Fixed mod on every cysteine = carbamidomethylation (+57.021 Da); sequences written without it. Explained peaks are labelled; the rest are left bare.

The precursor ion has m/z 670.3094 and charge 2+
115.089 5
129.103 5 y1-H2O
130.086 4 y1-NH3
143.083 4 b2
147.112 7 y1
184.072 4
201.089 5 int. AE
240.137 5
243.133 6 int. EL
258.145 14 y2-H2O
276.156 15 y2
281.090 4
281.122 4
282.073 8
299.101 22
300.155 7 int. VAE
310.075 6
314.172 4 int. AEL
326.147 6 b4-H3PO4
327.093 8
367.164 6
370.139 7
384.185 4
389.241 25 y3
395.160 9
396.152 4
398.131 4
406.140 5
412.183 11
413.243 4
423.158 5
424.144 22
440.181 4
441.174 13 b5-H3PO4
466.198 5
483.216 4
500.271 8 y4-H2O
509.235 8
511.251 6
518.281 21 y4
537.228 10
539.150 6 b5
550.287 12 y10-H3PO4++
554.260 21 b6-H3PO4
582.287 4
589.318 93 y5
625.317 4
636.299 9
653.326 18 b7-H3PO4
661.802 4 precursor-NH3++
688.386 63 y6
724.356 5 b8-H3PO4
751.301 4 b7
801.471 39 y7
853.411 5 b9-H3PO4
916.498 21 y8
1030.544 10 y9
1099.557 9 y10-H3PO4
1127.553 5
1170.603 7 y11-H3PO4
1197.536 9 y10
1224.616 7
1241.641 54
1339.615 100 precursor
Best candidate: AAS(ph)NDLVAELEK
Probability correct: 99%
Modifications: phosphorylation on S3 | Elemental formula: C53H91N14O24P | Intensity explained: 68% | Bond coverage: 10 of 11 | Precursor neutral mass: 1338.604 Da | Residues the ladder does not order: none

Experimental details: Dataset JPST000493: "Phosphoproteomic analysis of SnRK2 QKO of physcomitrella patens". Conditions of this sample: organism: Physcomitrella patens. The protein sample was treated with trypsin for digestion. Data acquired on TripleTOF 5600.